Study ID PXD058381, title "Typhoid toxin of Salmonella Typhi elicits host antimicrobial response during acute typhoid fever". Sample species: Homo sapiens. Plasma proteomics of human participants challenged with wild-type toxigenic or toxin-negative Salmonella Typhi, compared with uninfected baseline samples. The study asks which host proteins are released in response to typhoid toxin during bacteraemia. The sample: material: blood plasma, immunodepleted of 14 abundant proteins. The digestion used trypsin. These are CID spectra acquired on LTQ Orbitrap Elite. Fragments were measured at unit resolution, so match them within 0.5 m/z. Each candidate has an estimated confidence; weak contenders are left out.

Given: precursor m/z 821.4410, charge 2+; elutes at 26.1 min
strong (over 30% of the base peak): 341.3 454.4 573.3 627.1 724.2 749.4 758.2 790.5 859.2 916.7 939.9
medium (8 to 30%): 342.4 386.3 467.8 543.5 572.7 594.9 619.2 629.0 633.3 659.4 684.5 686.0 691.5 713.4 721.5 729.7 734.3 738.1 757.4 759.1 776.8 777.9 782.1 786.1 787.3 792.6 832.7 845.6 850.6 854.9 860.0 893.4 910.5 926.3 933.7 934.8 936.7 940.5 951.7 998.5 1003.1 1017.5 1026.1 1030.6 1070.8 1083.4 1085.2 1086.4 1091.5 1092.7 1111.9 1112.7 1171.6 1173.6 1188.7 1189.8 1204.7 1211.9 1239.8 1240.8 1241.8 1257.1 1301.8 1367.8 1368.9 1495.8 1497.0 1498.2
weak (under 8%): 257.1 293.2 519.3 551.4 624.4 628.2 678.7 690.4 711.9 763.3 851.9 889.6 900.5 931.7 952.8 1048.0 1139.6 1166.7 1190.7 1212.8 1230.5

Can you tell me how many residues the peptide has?
A total of 14 residues.

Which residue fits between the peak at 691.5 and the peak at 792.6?
With a residue mass of 101.0, threonine (T) matches the gap of 101.1.

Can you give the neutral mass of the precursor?
Applying (m/z − 1.00728) × 2 yields 1640.867 Da.

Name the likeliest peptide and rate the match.
ALRLPPTTTC(+57.02)QQQK
Estimated confidence: near certain

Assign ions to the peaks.
y5	691.5
y6	792.6
y7	893.4
y9	1091.5
y10	1188.7
y11	1301.8
y12²⁺	729.7
y13²⁺	786.1
b3	341.3
b4	454.4
b5	551.4
b8	850.6
b9	951.7
b11	1239.8
b12	1367.8
b13	1495.8
y3-NH3	386.3
b8-H2O	832.7
b9-H2O	933.7
b9+i	952.8
y9+i	1092.7
y10+i	1189.8
b11+i	1240.8
b12+i	1368.9

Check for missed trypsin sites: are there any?
Yes, 1: after R3.

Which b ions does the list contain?
b3, b4, b5, b8, b9, b11, b12 and b13.

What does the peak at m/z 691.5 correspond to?
The signal at m/z 691.5 corresponds to y5, namely the last 5 residues (CQQQK), charge 1+.

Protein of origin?
Complement factor B (CFB, P00751), residues 606 to 619.